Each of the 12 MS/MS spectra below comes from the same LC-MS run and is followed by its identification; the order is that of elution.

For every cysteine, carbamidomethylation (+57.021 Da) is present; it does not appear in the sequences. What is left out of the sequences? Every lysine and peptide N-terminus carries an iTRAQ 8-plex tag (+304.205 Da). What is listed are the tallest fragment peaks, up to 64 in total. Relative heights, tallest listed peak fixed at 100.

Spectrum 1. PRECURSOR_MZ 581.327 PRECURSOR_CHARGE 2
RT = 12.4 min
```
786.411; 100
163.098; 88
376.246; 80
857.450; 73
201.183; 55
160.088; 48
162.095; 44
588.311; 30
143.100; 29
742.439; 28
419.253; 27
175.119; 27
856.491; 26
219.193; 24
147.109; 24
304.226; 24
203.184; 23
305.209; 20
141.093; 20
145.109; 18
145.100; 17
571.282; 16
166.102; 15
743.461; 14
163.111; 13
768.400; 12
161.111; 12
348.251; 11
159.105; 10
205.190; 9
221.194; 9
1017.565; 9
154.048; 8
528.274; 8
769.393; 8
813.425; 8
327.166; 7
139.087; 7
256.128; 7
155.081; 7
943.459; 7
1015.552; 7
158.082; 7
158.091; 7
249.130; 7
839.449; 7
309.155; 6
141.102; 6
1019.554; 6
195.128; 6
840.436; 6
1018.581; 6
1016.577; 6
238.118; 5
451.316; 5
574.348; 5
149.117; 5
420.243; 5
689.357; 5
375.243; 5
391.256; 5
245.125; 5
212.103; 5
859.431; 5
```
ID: APTPGTASR [0.98]
Molecular formula: C42[13C]7H84N15[15N]O16; Intensity explained: 28%; Taxon: Homo sapiens; Observed mass: 1160.639 Da
Assignments:
y1-NH3 158.091
y1 175.119
int. TPG-H2O 238.118
y2-NH3 245.125
int. TPG 256.128
int. PGTA 327.166
a1 348.251
b1 376.246
y6-NH3 571.282
b3 574.348
y6 588.311
y7 689.357
y8-H2O 768.400
y8-NH3 769.393
y8 786.411

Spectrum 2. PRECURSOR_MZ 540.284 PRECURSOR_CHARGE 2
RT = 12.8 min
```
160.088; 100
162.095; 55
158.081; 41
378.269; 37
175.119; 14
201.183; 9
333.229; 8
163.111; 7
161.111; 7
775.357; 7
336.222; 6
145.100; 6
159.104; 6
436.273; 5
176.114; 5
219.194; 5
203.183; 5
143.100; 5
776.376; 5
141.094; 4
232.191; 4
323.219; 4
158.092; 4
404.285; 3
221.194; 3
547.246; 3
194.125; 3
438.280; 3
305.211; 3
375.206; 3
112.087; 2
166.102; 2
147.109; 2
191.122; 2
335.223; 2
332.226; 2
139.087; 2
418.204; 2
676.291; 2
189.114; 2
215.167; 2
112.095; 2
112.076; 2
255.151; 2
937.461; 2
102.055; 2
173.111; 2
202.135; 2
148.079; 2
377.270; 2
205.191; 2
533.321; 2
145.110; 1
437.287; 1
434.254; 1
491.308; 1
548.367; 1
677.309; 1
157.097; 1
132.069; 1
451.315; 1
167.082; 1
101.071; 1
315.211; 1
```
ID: VEEGGER [0.90]
Molecular formula: C37[13C]7H74N13[15N]O17; Intensity explained: 8%; Taxon: Homo sapiens; Observed mass: 1078.553 Da
Assignments:
imm(E) 102.055
imm(R-NH3) 112.087
y1-NH3 158.092
y1 175.119
intact tag 305.211
b1 404.285
y4 418.204
b2 533.321
y5 547.246
y6 676.291

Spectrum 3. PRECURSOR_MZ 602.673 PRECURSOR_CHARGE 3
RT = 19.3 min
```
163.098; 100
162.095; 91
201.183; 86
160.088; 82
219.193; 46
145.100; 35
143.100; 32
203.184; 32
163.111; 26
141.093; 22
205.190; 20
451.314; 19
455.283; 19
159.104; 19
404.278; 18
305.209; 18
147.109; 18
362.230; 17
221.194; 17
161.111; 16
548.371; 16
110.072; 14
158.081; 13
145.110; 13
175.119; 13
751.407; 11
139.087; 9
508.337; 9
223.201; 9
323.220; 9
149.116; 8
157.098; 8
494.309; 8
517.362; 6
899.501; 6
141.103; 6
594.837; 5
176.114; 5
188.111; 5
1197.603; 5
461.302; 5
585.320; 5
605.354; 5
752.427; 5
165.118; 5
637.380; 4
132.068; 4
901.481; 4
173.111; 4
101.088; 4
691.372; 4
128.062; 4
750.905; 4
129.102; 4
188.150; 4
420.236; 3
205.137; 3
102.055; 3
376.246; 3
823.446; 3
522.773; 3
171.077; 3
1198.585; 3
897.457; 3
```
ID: GKDMEEGK [0.90]
Molecular formula: C56[13C]21H132N19[15N]3O24S; Intensity explained: 10%; Taxon: Homo sapiens; Observed mass: 1804.997 Da
Assignments:
imm(E) 102.055
intact tag 305.209
b1 362.230
y1 451.314
b3^2 455.283
y2 508.337
b5^2 585.320
y3 637.380
y5 897.457

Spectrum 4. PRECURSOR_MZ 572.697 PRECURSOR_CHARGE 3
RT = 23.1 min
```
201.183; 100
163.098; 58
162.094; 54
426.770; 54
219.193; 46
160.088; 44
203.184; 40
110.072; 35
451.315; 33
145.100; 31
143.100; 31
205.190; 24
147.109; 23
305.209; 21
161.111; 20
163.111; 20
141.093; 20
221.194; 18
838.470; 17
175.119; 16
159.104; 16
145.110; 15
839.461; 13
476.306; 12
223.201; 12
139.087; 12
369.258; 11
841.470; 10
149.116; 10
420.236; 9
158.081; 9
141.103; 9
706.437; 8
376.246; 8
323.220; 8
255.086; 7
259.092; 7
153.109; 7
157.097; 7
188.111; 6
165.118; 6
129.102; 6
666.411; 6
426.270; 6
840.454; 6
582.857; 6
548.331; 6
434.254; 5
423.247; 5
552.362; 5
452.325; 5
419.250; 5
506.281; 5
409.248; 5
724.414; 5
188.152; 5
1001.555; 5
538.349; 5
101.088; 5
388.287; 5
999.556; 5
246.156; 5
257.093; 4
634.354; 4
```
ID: KDVVNTK [0.90]
Molecular formula: C55[13C]21H134N19[15N]3O21; Intensity explained: 14%; Taxon: Homo sapiens; Observed mass: 1715.069 Da
Assignments:
intact tag 305.209
b1^2 369.258
b2^2 426.770
y1 451.315
b3^2 476.306
y2 552.362
b5^2 582.857
y3 666.411

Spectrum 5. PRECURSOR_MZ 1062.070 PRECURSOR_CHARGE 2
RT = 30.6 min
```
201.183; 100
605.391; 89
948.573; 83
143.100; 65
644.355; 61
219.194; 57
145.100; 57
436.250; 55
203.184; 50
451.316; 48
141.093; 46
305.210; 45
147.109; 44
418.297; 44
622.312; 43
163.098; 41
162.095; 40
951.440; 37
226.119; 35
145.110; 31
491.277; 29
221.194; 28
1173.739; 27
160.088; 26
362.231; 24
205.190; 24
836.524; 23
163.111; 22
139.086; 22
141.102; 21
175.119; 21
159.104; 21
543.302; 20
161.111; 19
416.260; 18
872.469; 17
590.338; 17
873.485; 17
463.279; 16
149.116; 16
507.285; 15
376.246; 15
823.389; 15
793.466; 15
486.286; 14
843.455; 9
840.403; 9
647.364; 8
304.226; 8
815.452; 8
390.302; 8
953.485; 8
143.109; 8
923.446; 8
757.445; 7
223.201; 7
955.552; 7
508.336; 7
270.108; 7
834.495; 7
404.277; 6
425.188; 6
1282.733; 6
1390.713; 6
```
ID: MADSGGQPQLTQPGK [0.99]
Molecular formula: C76[13C]14H151N25[15N]2O29S; Intensity explained: 22%; Taxon: Homo sapiens; Observed mass: 2122.125 Da
Assignments:
intact tag 305.210
b1 436.250
y1 451.316
b2 507.285
y2 508.336
y3 605.391
b3 622.312
b6 823.389
y5 834.495
a7 923.446
b7 951.440
y9-H2O 1282.733

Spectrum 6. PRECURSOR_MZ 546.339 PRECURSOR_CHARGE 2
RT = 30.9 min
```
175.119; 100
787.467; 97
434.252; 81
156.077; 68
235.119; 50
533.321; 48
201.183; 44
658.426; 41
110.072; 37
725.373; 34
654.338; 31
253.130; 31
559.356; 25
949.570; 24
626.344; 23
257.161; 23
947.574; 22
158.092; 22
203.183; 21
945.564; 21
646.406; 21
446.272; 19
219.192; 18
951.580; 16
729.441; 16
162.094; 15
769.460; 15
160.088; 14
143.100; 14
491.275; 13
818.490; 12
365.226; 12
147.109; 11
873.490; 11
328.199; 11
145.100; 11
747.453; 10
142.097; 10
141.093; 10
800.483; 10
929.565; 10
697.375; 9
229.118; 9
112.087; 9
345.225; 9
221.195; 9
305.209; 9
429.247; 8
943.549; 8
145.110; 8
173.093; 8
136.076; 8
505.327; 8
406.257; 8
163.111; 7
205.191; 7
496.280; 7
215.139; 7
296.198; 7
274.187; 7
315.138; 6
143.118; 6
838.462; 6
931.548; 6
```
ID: EVITAVR [0.99]
Molecular formula: C41[13C]7H86N13[15N]O14; Intensity explained: 37%; Taxon: Homo sapiens; Observed mass: 1090.663 Da
Assignments:
imm(R-NH3) 112.087
y1-NH3 158.092
y1 175.119
y2-NH3 257.161
y2 274.187
y3-NH3 328.199
y3 345.225
a1 406.257
y4-NH3 429.247
b1 434.252
y4 446.272
a2 505.327
b2 533.321
y5 559.356
b3 646.406
y6 658.426
b4-H2O 729.441
b4 747.453
b5-H2O 800.483
b5 818.490

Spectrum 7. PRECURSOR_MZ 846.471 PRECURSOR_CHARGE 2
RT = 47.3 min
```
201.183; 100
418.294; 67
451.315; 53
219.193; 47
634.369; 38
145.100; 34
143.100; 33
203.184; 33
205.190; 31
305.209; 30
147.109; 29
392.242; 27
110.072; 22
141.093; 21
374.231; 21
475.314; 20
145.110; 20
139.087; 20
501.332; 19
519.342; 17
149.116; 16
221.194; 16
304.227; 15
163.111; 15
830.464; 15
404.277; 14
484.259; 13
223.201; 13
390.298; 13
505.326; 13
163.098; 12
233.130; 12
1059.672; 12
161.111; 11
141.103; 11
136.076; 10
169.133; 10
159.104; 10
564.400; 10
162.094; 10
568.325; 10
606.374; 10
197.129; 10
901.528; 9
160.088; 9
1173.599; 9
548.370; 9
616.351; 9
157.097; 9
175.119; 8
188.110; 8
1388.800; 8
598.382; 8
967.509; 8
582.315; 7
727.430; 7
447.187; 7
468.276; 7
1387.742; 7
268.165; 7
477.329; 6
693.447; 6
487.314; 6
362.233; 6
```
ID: LTPYADEFK [0.99]
Molecular formula: C65[13C]14H122N16[15N]2O22; Intensity explained: 21%; Taxon: Homo sapiens; Observed mass: 1690.927 Da
Assignments:
imm(Y) 136.076
intact tag 305.209
a1 390.298
b1 418.294
y1 451.315
b2-H2O 501.332
b2 519.342
y2 598.382
y3 727.430
y7 1173.599

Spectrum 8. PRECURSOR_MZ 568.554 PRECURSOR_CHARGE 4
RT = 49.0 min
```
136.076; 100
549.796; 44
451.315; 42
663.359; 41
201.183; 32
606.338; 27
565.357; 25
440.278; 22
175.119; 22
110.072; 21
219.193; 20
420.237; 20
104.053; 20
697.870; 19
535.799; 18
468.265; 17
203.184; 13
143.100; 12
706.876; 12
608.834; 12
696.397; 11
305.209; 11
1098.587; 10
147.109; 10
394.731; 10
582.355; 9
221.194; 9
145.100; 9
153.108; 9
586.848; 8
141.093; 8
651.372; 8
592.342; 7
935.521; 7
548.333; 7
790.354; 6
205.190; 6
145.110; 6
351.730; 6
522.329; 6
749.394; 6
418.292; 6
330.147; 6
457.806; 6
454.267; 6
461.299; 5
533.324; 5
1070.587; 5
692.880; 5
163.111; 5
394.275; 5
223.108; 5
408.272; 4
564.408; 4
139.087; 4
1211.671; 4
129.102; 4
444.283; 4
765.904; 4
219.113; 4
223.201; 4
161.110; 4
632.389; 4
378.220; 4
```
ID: TRPEFYLNSYMNK [0.99]
Molecular formula: C89[13C]14H159N25[15N]2O28S; Intensity explained: 51%; Taxon: Homo sapiens; Observed mass: 2270.187 Da
Assignments:
imm(M) 104.053
imm(Y) 136.076
intact tag 305.209
b4^2 394.731
y1 451.315
b5^2 468.265
y2-NH3 548.333
b6^2 549.796
y2 565.357
b7^2 606.338
b8^2 663.359
y3 696.397
b9-H2O^2 697.870
b9^2 706.876
b5 935.521
a6 1070.587
b6 1098.587
b7 1211.671

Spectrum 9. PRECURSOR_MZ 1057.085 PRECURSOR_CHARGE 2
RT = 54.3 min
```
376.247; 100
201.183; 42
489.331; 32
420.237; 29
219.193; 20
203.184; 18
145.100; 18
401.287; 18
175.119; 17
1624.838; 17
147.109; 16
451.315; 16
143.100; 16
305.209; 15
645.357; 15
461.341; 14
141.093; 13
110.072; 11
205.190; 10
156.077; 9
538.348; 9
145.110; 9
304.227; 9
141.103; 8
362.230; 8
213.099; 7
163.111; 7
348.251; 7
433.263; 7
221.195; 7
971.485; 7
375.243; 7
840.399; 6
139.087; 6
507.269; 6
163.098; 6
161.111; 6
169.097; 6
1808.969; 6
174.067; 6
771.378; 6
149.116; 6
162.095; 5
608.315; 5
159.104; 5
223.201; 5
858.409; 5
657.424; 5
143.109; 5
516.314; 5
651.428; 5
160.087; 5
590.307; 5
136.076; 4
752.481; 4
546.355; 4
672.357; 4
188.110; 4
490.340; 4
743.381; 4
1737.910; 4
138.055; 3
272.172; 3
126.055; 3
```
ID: ALPAVQQNNLDEDLIR [0.90]
Molecular formula: C84[13C]7H153N26[15N]O30; Intensity explained: 34%; Taxon: Homo sapiens; Observed mass: 2112.155 Da
Assignments:
y1 175.119
a1 348.251
b1 376.247
y3 401.287
a2 461.341
b2 489.331
y4 516.314
y5 645.357
b4 657.424
y14 1624.838
y15 1737.910
Likely interfering peptide: DSTYSLSSTLTLSK (2+, m/z 1056.08): y1 451.315, b2 507.269, y2 538.348, b3 608.315, y4 752.481, b4 771.378, b5 858.409

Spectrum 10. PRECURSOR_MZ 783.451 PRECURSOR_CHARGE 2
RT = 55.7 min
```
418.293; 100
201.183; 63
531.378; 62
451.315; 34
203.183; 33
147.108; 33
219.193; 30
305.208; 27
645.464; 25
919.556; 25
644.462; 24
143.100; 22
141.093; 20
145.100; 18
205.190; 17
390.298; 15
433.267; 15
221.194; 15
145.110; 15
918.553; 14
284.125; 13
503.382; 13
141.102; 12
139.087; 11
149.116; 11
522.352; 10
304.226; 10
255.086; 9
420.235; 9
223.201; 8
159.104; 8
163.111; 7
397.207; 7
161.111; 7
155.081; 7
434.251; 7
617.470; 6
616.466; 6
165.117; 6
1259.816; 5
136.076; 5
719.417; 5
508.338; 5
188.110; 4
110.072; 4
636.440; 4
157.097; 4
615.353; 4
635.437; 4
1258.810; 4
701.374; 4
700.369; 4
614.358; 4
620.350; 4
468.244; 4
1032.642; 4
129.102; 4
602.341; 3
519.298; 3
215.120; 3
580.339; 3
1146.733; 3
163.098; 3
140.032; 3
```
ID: QFSMFLGK [0.90]
Molecular formula: C59[13C]14H116N16[15N]2O17S; Intensity explained: 6%; Taxon: Homo sapiens; Observed mass: 1564.887 Da
Assignments:
b1 433.267
y1 451.315
y2 508.338
b2 580.339

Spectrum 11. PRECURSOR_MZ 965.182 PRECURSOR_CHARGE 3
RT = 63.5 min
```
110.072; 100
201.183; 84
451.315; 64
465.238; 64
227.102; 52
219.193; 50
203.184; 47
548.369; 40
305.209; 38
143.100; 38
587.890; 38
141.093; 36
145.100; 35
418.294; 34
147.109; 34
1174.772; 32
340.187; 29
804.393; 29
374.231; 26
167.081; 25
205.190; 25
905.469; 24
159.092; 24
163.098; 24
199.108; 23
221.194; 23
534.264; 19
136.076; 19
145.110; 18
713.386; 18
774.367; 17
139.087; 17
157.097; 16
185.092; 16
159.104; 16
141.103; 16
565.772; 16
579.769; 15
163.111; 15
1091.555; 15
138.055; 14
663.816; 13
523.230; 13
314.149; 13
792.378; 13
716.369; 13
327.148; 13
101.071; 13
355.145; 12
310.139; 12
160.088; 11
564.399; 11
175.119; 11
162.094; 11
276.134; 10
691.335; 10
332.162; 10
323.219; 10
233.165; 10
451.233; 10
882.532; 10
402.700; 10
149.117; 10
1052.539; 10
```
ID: INESTQNWHQLENIGNFIK [0.90]
Molecular formula: C115[13C]14H201N35[15N]2O38; Intensity explained: 20%; Taxon: Homo sapiens; Observed mass: 2892.524 Da
Assignments:
imm(Q) 101.071
imm(H) 110.072
imm(W) 159.092
intact tag 305.209
b1 418.294
y1 451.315
y2 564.399
y5 882.532
b7 1091.555

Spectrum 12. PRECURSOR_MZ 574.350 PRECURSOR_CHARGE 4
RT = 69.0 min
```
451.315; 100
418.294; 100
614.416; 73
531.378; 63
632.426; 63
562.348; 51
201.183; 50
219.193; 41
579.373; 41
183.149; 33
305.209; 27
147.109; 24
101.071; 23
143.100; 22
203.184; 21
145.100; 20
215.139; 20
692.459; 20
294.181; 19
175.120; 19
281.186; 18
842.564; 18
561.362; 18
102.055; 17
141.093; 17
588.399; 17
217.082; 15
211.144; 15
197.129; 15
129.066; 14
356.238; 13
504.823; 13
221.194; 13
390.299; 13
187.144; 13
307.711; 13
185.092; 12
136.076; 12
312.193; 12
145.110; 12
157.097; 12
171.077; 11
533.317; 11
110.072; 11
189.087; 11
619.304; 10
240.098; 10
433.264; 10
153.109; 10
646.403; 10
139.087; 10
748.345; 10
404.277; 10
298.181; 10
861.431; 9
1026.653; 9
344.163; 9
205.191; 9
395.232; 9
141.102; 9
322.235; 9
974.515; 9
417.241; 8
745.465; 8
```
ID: LLTPITTLTSEQIQK [0.99]
Molecular formula: C89[13C]14H180N24[15N]2O31; Intensity explained: 59%; Taxon: Homo sapiens; Observed mass: 2293.371 Da
Assignments:
imm(Q) 101.071
imm(E) 102.055
int. TS-H2O 171.077
int. PI-CO 183.149
int. LT-CO 187.144
int. TS 189.087
int. LT-H2O 197.129
int. PI 211.144
int. LT 215.139
int. SE 217.082
int. LTP-H2O 294.181
intact tag 305.209
int. LTP 312.193
a1 390.299
b1 418.294
y1 451.315
b2 531.378
y2-H2O 561.362
y2-NH3 562.348
y2 579.373
b3-H2O 614.416
b3 632.426
y3 692.459
b5 842.564
b7-H2O 1026.653

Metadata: This one is from Homo sapiens. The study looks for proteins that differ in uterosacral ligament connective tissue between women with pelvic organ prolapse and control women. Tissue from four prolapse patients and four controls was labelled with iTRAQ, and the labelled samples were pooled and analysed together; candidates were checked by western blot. Sample conditions: material: uterosacral ligament connective tissue. The protease here was trypsin. Spectrometer: Q Exactive.